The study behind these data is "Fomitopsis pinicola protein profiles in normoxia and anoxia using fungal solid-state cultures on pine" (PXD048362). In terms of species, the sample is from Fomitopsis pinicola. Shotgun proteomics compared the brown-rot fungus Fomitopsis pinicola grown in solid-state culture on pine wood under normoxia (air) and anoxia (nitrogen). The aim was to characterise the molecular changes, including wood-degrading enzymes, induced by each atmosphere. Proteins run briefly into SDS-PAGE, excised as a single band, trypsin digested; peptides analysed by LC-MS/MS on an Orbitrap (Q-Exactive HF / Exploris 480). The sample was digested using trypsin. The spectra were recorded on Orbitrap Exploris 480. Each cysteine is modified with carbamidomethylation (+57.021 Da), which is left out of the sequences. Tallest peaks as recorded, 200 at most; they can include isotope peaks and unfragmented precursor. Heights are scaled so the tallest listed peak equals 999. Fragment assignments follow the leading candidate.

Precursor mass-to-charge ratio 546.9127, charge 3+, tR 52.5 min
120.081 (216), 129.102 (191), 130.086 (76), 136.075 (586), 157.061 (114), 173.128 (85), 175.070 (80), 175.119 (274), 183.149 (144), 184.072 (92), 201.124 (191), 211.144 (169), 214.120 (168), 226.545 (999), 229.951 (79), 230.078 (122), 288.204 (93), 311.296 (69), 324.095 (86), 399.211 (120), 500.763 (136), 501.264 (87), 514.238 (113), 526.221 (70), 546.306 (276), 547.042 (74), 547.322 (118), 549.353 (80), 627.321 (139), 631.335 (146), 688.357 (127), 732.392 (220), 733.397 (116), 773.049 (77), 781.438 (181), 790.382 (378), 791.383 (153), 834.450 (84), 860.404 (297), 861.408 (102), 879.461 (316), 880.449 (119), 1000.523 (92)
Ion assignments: 136.075: imm Y, 790.382: y6+, 175.119: y1+, 791.383: y6+ M+1, 627.321: y5+, 500.763: y8++, 230.078: b2+, 399.211: y3+, 514.238: y4+, 1000.523: y8+, 501.264: y8++ M+1
Candidates, best first:
1. NDMDYPIYIDSHR 0.99
Modified residues: none | Calculated monoisotopic mass: 1637.7144 Da | Bond coverage: 7 of 12 | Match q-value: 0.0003 | Observed mass: 1637.716 Da | Residues the ladder does not order: N1-D2, M3-Y5, P6-I7, S11-H12